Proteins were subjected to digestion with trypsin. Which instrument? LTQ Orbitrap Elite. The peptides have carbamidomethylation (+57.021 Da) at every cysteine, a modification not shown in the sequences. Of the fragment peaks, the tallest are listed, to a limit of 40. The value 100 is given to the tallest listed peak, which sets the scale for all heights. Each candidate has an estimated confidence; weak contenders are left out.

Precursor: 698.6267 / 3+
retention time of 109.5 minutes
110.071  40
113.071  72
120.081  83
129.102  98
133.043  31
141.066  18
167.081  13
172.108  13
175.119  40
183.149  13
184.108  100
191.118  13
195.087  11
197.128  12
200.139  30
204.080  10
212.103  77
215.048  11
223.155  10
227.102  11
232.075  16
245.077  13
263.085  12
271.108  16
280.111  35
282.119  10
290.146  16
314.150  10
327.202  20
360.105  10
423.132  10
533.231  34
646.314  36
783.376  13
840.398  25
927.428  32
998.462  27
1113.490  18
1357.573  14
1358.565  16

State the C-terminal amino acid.
Arginine, R.

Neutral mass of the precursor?
The expression (m/z − 1.00728) × 3 evaluates to 2092.858 Da.

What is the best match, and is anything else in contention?
(+26)-NAFACFDEDASGHINEDR
Confidence: 90%

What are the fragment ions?
184.108 -> a2 | 120.081 -> Imm-F | 212.103 -> b2 | 113.071 -> a1 | 110.071 -> Imm-H | 175.119 -> y1 | 646.314 -> y5 | 533.231 -> y4 | 927.428 -> y8 | 133.043 -> Imm-C(cam) | 998.462 -> y9 | 840.398 -> y7 | 1113.490 -> y10 | 141.066 -> b1 | 232.075 -> int AC | 290.146 -> y2 | 783.376 -> y6 | 245.077 -> int DE | 195.087 -> int GH | 204.080 -> int AC-CO | 282.119 -> int SGH | 423.132 -> int CFD | 360.105 -> int DED

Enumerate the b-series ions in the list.
b1 and b2.

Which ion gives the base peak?
Ion: a2. m/z: 184.108. Corresponds to the first 2 residues (NA), charge 1+, minus CO.